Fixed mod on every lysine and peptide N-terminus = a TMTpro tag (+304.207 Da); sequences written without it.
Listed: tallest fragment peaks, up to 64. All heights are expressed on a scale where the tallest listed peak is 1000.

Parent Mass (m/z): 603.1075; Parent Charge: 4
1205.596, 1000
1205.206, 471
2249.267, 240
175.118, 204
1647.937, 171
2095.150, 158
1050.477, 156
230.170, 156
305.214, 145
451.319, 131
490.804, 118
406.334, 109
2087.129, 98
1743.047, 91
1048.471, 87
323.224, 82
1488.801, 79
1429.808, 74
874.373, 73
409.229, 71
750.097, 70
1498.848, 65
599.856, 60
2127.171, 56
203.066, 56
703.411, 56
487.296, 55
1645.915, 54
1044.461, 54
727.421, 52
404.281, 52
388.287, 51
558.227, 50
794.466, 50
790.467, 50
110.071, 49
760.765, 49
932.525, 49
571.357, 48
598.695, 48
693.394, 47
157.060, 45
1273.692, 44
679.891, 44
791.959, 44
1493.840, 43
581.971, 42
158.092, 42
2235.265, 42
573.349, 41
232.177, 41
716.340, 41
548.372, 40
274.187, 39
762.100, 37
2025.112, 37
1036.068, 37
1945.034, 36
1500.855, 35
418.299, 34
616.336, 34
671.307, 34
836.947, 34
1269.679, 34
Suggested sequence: KQDAFYKEQLAR [probable, 90%]
Mods: only the fixed ones | Calculated mass: 2408.3998 Da | Precursor error: +0.5 ppm | Bonds covered: 7 of 11 | Protein: MICOS complex subunit Mic19 (Chchd3, Q9CRB9) | Organism: Mus musculus | Observed mass: 2408.401 Da
Annotated peaks: 158.092 = y1-NH3 | 175.118 = y1 | 305.214 = cleaved tag | 487.296 = y4 | 490.804 = b3^2+ | 598.695 = b7^3+ | 599.856 = b5^2+ | 616.336 = y5 | 679.891 = y8^2+ | 836.947 = y11^2+ | 1205.206 = p^2+ | 1429.808 = y9 | 2235.265 = b11

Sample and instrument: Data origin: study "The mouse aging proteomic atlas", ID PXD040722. The sample was sourced from Mus musculus. Sample details: strain: C57BL/6J; genotype: wild type; mixed in run: ages 6, 15, 24 and 30 months. Peptides were generated by digestion with trypsin. Note that the instrument was Orbitrap Fusion Lumos.